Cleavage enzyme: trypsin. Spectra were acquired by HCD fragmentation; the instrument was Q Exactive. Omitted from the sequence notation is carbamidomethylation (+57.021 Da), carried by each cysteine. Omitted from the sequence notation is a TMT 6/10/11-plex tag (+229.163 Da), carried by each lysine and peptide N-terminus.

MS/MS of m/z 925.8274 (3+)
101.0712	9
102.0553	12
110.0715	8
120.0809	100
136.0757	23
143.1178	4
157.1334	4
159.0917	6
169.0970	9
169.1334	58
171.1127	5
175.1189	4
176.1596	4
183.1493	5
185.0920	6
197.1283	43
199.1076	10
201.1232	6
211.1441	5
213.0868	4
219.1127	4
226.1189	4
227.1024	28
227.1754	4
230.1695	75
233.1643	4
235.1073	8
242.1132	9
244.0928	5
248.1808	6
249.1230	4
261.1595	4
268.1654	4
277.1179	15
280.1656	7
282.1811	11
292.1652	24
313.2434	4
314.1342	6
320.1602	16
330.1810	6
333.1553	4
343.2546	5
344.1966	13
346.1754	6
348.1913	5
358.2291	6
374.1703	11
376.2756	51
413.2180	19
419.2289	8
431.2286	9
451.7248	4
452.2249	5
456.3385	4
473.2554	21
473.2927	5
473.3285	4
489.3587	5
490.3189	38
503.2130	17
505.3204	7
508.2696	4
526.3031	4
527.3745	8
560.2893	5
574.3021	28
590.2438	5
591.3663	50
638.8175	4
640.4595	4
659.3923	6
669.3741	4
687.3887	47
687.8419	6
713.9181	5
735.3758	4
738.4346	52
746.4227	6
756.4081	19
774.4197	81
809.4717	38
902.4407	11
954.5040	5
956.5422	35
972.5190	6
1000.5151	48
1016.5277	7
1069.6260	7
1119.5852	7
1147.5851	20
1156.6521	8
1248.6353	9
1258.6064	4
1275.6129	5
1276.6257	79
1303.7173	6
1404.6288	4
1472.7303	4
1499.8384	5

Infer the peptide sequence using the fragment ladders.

The neutral mass of the precursor (m/z 925.8274, 3+) is 2774.460 Da.

Series: y; read from: C-terminus; start: water plus a proton (19.018):
y1 376.2756: +357.2578 = K(+229.16)
y2 490.3189: +114.0433 = N
y3 591.3663: +101.0474 = T
y4 738.4346: +147.0683 = F
y5 809.4717: +71.0371 = A
y6 956.5422: +147.0705 = F
y7 1069.6260: +113.0838 = L/I
y8 1156.6521: +87.0261 = S
y9 1303.7173: +147.0652 = F
y11 1499.8384: +196.1211 = a gap consistent with P + V
Between the last y ion and the whole peptide (MH+): 1275.63 = an unassigned stretch

b series, read from the N-terminus, starting from a proton (1.007):
b1 358.2291: +357.2218 = Q with the terminal +229.16
b2 473.2554: +115.0263 = D
b3 574.3021: +101.0467 = T
b4 687.3887: +113.0866 = L/I
b5 774.4197: +87.0310 = S
b7 1000.5151: +226.0954 = a gap consistent with E + P
b8 1147.5851: +147.0700 = F
b9 1276.6257: +129.0406 = E

So far the sequence reads QDTLS<226.0954>FE<196.1211>FSLFAFTNK, with masses in place of the unread parts. I and L are not distinguished.

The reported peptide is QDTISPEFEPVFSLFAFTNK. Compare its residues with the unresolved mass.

226.0954 = PE (calculated 226.095)
196.1211 = PV (calculated 196.121)
Whole peptide: calculated 2774.457 Da, measured 2774.460.

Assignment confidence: high
Matched peaks: immonium Q (101.0712); immonium E (102.0553); immonium F (120.0809); internal-PV-CO (169.1334); internal-SP (185.0920); internal-PV (197.1283); internal-PE-CO (199.1076); internal-IS (201.1232); internal-FA (219.1127); internal-PE (227.1024); cleaved tag (230.1695); internal-LF-CO (233.1643); internal-FS (235.1073); internal-FT (249.1230); internal-LF (261.1595); internal-EF (277.1179); internal-SPE (314.1342); internal-AFT (320.1602); internal-FSL-H2O (330.1810); internal-PVF (344.1966); internal-FSL (348.1913); b1 (358.2291); internal-PEF (374.1703); y1 (376.2756); internal-SLFA (419.2289); internal-PVFS (431.2286); b2 (473.2554); y2-NH3 (473.2927); y2 (490.3189); internal-PEFE (503.2130); b3 (574.3021); y3 (591.3663); a4 (659.3923); b4-H2O (669.3741); b4 (687.3887); y4 (738.4346); a5 (746.4227); b5-H2O (756.4081); b5 (774.4197); y5 (809.4717); y6 (956.5422); a7 (972.5190); b7 (1000.5151); y7 (1069.6260); a8 (1119.5852); b8 (1147.5851); y8 (1156.6521); a9 (1248.6353); b9-H2O (1258.6064); b9 (1276.6257); y9 (1303.7173); y11 (1499.8384)